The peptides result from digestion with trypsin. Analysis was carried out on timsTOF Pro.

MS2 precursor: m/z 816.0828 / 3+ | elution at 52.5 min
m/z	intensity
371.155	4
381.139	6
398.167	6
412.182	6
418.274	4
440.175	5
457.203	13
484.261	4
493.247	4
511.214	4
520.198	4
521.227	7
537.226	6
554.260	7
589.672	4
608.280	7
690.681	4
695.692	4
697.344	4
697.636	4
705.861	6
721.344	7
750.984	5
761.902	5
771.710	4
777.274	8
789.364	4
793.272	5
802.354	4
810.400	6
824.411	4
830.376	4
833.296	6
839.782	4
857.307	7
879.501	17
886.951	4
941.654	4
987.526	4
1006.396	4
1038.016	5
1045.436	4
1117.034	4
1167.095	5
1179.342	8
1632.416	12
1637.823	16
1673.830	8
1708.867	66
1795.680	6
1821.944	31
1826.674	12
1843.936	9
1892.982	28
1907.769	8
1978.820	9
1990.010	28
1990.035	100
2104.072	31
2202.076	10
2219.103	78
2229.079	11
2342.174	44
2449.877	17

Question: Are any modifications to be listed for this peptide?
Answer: No modification to report.

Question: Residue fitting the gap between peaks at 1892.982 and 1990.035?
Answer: The step is 97.053; proline (P) has residue mass 97.053 and matches it.

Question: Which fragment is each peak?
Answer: 398.167 [internal-DNPA], 440.175 [b4-17], 457.203 [b4], 537.226 [b5-17], 554.260 [b5], 721.344 [b7-17], 761.902 [y13(2+)], 810.400 [precursor-17(3+)], 879.501 [y8], 1637.823 [y14], 1708.867 [y15], 1821.944 [y16], 1892.982 [y17], 1990.035 [y18], 2104.072 [y19], 2202.076 [y20-17], 2219.103 [y20], 2229.079 [b20]

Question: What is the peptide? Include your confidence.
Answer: NIDNPAIADIYTEHPHQVTVAK (confidence 0.99)

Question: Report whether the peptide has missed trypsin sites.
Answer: None present.